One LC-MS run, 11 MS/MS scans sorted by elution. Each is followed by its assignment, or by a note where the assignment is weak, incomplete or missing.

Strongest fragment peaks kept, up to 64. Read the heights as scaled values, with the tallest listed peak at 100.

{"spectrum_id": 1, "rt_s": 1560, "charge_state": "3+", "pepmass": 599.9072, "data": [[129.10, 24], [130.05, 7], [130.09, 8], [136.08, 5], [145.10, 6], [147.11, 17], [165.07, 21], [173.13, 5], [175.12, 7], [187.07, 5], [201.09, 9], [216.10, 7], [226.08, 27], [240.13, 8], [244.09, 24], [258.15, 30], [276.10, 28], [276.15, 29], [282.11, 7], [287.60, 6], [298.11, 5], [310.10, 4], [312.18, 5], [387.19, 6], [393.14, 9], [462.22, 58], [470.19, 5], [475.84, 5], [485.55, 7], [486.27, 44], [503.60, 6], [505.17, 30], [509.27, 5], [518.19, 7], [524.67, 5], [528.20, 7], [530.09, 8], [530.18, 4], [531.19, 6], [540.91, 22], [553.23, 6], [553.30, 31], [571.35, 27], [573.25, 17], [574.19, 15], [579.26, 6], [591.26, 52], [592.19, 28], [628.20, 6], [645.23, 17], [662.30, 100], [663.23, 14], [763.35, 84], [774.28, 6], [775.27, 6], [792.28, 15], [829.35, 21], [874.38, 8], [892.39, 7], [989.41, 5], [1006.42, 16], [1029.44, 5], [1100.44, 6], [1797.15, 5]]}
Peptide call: M[Oxidation]QNDSAENETAEGEEK
Reliability: almost certain, 99%
Peak identities: 129.10 y1-H2O+, 130.09 y1-NH3+, 147.11 y1+, 187.07 int EG, 201.09 int AE, 216.10 int EN-CO, 226.08 int EN-H2O, 244.09 int EN, 258.15 y2-H2O+, 276.10 b2+, 276.15 y2+, 387.19 y3-H2O+, 462.22 y4+, 505.17 b4+, 528.20 b5-CH4SO+, 573.25 y5-H2O+, 574.19 b5-H2O+, 591.26 y5+, 592.19 b5+, 645.23 b6-H2O+, 662.30 y6+, 663.23 b6+, 763.35 y7+, 774.28 b7-H2O+, 792.28 b7+, 874.38 y8-H2O+, 892.39 y8+, 989.41 y9-NH3+, 1006.42 y9+

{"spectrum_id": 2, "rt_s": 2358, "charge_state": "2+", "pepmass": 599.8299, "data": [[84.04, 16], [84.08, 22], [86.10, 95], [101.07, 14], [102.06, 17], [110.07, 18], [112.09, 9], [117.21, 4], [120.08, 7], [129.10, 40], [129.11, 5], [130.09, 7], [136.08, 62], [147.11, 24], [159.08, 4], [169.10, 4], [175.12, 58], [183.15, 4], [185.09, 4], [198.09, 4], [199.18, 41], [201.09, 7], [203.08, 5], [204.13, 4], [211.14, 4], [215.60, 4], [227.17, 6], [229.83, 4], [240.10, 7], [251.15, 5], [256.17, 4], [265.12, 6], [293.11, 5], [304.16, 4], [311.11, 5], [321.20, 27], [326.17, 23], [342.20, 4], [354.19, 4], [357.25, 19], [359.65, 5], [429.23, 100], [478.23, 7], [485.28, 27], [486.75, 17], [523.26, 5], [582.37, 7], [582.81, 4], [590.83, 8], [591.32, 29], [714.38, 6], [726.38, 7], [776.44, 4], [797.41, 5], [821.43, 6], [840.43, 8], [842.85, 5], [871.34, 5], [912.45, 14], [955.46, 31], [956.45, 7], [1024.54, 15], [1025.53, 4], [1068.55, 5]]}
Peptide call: LLDSERPVNR
Reliability: almost certain, 99%
Peak identities: 84.04 imm E-H2O, 86.10 imm L/I, 102.06 imm E, 112.09 imm R-NH3, 175.12 y1+, 199.18 a2+, 227.17 b2+, 321.20 y5++, 342.20 b3+, 429.23 b4+, 478.23 y8-NH3++, 485.28 y4+, 486.75 y8++, 590.83 p-H2O++, 591.32 p-NH3++, 714.38 b6+, 840.43 y7-NH3+, 955.46 y8-NH3+, 1024.54 b9+, 1068.55 y9-NH3+

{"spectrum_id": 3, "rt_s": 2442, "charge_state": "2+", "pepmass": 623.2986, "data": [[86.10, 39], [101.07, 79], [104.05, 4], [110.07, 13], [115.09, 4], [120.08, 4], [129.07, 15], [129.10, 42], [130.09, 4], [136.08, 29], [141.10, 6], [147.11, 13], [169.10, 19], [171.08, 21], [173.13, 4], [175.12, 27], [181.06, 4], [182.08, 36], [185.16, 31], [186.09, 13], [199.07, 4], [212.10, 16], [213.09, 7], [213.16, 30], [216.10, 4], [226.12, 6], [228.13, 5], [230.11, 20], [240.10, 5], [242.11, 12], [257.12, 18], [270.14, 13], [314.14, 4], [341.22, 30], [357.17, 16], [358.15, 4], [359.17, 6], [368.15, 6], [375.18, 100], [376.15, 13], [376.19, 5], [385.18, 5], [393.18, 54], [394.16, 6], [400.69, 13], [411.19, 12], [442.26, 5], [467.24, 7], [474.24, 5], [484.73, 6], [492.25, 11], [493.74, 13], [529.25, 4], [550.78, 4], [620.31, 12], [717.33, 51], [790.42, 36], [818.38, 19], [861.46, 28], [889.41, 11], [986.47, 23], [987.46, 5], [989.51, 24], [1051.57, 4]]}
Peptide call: TSAPATPEMQGR
Reliability: highly likely, 90%
Peak identities: 101.07 imm Q, 104.05 imm M, 171.08 b2-H2O+, 175.12 y1+, 242.11 b3-H2O+, 359.17 y6++, 400.69 y7-H2O++, 484.73 y9-H2O++, 493.74 y9++, 529.25 b6+, 717.33 y6+, 818.38 y7+, 889.41 y8+, 986.47 y9+

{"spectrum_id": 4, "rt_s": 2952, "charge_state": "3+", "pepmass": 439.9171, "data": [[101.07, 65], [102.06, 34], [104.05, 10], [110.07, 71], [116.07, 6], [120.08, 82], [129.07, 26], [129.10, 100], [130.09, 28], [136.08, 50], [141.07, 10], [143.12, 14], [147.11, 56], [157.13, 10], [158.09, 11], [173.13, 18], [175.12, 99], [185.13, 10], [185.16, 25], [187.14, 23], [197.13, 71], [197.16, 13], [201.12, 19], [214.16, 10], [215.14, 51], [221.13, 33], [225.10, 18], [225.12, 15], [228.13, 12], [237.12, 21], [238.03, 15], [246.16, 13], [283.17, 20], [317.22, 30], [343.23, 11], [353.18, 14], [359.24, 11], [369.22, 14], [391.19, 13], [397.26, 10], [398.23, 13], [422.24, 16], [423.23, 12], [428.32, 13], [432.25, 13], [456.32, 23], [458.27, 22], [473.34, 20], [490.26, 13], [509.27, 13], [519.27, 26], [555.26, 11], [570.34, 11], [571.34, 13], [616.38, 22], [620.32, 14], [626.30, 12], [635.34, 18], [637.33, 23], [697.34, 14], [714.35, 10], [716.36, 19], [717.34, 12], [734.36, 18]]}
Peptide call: KITLQNTSDGIK
Reliability: almost certain, 99%
Peak identities: 101.07 imm Q, 129.10 y1-H2O+, 130.09 y1-NH3+, 147.11 y1+, 317.22 y3+, 343.23 b3+, 428.32 a4+, 432.25 y4+, 456.32 b4+, 519.27 y5+, 620.32 y6+, 716.36 y7-H2O+, 717.34 y7-NH3+, 734.36 y7+

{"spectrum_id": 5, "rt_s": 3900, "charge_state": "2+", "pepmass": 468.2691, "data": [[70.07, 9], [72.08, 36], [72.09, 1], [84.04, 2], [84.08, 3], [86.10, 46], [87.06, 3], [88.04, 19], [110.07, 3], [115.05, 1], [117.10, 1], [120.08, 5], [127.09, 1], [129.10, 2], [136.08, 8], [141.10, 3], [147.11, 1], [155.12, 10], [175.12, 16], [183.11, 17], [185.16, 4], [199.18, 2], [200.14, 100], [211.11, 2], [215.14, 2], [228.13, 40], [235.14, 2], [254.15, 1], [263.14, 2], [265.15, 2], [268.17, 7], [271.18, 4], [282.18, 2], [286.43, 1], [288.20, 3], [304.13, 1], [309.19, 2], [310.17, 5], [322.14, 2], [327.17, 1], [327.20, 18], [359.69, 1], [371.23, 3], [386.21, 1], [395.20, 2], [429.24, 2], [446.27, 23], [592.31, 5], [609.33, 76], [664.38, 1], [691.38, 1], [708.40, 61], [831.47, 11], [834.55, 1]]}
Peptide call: NLVYGTIR
Reliability: almost certain, 99%
Peak identities: 72.08 imm V, 86.10 imm L/I, 87.06 a1+, 136.08 imm Y, 175.12 y1+, 200.14 a2+, 211.11 b2-NH3+, 215.14 int TI, 228.13 b2+, 235.14 int VY-CO, 263.14 int VY, 271.18 y2-NH3+, 288.20 y2+, 304.13 int YGT-H2O, 309.19 b3-H2O+, 310.17 b3-NH3+, 322.14 int YGT, 327.20 b3+, 429.24 y4-NH3+, 446.27 y4+, 592.31 y5-NH3+, 609.33 y5+, 708.40 y6+

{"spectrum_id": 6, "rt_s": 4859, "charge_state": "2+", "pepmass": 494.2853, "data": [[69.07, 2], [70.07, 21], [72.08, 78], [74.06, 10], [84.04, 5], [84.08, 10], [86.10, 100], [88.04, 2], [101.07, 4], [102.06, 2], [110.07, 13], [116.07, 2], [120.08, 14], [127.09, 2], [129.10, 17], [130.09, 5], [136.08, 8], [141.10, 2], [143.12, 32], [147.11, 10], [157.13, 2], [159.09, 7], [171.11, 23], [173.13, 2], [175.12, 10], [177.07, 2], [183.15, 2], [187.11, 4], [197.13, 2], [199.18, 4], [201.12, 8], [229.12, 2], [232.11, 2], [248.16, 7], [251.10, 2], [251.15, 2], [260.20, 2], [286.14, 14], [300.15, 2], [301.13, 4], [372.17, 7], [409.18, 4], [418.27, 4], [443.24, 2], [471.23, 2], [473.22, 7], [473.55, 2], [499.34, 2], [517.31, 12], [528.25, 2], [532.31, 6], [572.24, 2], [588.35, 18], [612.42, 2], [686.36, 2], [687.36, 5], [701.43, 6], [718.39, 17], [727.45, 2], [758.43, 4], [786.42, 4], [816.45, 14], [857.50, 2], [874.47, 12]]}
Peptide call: IGVWNAVTK
Reliability: almost certain, 99%
Peak identities: 72.08 imm V, 74.06 imm T, 84.08 imm K-NH3, 86.10 imm L/I, 129.10 y1-H2O+, 130.09 y1-NH3+, 143.12 a2+, 147.11 y1+, 159.09 imm W, 171.11 b2+, 201.12 y4-NH3++, 248.16 y2+, 301.13 int WN, 372.17 int WNA, 418.27 y4+, 471.23 int VWNA, 532.31 y5+, 718.39 y6+, 874.47 y8+

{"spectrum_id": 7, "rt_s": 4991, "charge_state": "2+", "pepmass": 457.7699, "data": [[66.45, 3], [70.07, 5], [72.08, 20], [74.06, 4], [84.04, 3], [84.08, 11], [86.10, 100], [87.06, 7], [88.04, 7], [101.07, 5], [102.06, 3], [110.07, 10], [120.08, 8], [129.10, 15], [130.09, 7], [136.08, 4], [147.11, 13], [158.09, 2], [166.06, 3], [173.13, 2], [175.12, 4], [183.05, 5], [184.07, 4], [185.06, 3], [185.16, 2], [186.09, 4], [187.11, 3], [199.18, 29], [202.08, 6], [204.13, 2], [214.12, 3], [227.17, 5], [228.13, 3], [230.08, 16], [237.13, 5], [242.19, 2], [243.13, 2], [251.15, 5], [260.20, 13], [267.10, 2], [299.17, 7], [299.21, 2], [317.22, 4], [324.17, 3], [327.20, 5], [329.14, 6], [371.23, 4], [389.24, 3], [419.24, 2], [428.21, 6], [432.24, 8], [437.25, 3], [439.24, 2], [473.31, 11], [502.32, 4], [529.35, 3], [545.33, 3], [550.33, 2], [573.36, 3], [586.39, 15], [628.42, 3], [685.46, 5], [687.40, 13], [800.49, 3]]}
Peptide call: NDVLGGVLK
Reliability: almost certain, 99%
Peak identities: 72.08 imm V, 84.08 imm K-NH3, 86.10 imm L/I, 87.06 a1+, 88.04 imm D, 129.10 y1-H2O+, 130.09 y1-NH3+, 147.11 y1+, 202.08 a2+, 214.12 int GGV, 228.13 int LGG, 230.08 b2+, 242.19 y2-H2O+, 260.20 y2+, 327.20 int VLGG, 329.14 b3+, 473.31 y5+, 586.39 y6+, 685.46 y7+

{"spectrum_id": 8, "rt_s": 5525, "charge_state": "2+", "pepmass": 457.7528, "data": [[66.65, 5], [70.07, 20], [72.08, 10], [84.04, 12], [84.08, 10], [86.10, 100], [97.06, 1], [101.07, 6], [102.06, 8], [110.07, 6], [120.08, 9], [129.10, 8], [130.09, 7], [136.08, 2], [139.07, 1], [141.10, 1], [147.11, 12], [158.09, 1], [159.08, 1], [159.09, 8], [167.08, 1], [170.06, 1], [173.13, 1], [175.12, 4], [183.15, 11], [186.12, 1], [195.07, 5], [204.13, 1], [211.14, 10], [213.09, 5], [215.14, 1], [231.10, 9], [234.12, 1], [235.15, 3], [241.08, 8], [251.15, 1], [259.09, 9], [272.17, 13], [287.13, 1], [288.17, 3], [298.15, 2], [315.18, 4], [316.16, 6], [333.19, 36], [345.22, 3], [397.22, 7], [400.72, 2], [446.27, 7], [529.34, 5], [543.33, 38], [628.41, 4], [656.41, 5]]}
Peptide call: EELPIWK
Reliability: almost certain, 99%
Peak identities: 70.07 imm P, 84.04 imm E-H2O, 84.08 imm K-NH3, 86.10 imm L/I, 102.06 a1+, 129.10 y1-H2O+, 130.09 y1-NH3+, 147.11 y1+, 159.09 imm W, 183.15 int LP-CO, 211.14 int LP, 231.10 a2+, 241.08 b2-H2O+, 259.09 b2+, 272.17 y4++, 315.18 y2-H2O+, 316.16 y2-NH3+, 333.19 y2+, 397.22 int PIW, 446.27 y3+, 543.33 y4+, 656.41 y5+

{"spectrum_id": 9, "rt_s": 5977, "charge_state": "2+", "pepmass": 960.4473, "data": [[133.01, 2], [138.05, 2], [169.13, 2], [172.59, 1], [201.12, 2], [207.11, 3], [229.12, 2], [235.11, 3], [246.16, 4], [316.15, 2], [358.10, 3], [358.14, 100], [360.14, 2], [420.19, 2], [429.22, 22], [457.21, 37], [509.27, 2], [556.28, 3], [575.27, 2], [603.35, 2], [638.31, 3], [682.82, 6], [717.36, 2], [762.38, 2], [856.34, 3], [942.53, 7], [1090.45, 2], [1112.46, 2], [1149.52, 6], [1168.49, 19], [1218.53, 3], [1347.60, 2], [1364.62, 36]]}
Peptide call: [Gln->pyro-Glu]-QVM[Oxidation]VVPVGPTC[Carbamidomethyl]DEYAQK
Reliability: highly likely, 90%
Peak identities: 207.11 int YA-CO, 235.11 int YA, 358.14 b3+, 429.22 a4+, 457.21 b4+, 509.27 y4+, 556.28 b5+, 638.31 y5+, 682.82 y12++, 1168.49 y10+, 1347.60 y12-NH3+, 1364.62 y12+

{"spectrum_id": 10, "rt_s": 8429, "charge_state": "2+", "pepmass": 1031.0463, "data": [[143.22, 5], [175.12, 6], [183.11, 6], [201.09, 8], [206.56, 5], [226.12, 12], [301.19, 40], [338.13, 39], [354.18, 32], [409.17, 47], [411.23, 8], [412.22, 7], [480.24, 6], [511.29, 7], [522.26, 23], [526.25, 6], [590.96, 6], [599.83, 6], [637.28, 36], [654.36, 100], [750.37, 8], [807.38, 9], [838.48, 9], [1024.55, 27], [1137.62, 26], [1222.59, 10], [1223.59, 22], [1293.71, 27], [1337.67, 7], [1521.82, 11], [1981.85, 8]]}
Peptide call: EPEALDLGVLGEALPQQPGK
Reliability: highly likely, 90%
Peak identities: 201.09 int EA, 226.12 int PQ, 301.19 y3+, 338.13 b3-H2O+, 354.18 int PQQ, 409.17 b4-H2O+, 411.23 y4-H2O+, 412.22 y4-NH3+, 522.26 b5-H2O+, 526.25 int PEALD, 637.28 b6-H2O+, 654.36 y6+, 750.37 b7-H2O+, 807.38 b8-H2O+, 838.48 y8+, 1024.55 y10+, 1137.62 y11+, 1223.59 b12+, 1293.71 y13+, 1521.82 y15+

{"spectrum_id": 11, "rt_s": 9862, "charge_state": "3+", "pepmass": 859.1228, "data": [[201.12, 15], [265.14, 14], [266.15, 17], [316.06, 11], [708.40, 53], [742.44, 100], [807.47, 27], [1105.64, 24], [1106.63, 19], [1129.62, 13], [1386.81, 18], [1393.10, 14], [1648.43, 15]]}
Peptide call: FFGPDAEISQPPALGQLVSLYLGR
Reliability: about even, 60%
Peak identities: 201.12 int IS, 266.15 int PPA, 708.40 y6+, 742.44 y14++, 807.47 y7+, 1105.64 y10+, 1386.81 y13+

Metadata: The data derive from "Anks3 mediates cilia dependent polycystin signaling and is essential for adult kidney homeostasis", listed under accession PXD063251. Source species: Mus musculus. The protein sample was treated with trypsin for digestion. The experiment used Q Exactive Plus as its mass spectrometer.